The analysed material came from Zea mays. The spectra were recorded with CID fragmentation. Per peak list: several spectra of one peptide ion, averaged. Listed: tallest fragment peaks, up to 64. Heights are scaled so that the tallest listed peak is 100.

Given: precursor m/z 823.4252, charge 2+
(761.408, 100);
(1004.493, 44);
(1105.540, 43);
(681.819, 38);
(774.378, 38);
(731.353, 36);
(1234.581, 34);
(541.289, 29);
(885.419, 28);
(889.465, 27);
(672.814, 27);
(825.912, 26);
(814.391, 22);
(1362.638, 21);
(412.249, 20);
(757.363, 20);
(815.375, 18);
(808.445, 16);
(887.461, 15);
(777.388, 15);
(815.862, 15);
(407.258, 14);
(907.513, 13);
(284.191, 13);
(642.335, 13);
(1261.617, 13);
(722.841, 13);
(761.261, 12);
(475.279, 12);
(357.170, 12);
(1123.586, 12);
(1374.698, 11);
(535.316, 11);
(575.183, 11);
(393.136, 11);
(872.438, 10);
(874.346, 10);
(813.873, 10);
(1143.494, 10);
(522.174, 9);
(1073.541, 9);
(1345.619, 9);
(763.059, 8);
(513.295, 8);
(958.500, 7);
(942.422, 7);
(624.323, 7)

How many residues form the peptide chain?
14 residues.

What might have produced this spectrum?
ALVQETDQPEQFLK
Certainty: confident, 99%
Not ruled out: none

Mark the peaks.
b3+ (284.19); int. VQE (357.17); y3+ (407.26); b4+ (412.25); a5+ (513.30); y4+ (535.32); b5+ (541.29); b6-H2O+ (624.32); b6+ (642.34); y11-H2O++ (672.81); y11++ (681.82); y12-NH3++ (722.84); y12++ (731.35); b7+ (757.36); y6+ (761.41); y7-NH3+ (872.44); b8+ (885.42); y7+ (889.47); y8+ (1004.49); y9+ (1105.54); y10+ (1234.58); y11-NH3+ (1345.62); y11+ (1362.64)

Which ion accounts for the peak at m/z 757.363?
m/z 757.363 is assigned as b7+, that is, the first 7 residues (ALVQETD), charge 1+.

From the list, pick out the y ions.
y3, y4, y6, y7, y8, y9, y10, y11 and y12.